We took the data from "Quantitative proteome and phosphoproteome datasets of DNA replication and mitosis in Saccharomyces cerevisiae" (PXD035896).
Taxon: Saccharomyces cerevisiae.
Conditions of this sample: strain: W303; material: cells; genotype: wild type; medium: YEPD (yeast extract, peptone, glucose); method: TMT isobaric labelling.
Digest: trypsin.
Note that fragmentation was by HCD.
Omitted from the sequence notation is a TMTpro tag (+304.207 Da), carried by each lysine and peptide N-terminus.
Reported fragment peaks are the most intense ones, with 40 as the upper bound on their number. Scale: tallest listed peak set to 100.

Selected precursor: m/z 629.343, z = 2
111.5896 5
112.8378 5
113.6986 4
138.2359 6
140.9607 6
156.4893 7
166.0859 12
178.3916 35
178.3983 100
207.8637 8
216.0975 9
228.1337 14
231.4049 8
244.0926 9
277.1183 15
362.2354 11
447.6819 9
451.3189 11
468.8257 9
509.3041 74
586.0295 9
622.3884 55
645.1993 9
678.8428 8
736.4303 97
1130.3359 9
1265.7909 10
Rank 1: GFLNLNEF
Reliability: almost certain
Mods: only the fixed ones; Explained intensity: 53%; Cleavages seen: 5 of 7; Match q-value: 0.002; Protein: EH domain-containing and endocytosis protein 1 (EDE1, P34216); Position in protein: 65-72; Order not shown by the fragments: L5-E7
Fragment assignments:
| m/z | ion |
|---|---|
| 166.0859 | y1 |
| 216.0975 | int. NE-CO |
| 228.1337 | int. LN |
| 244.0926 | int. NE |
| 277.1183 | y2-H2O |
| 362.2354 | b1 |
| 509.3041 | b2 |
| 622.3884 | b3 |
| 736.4303 | b4 |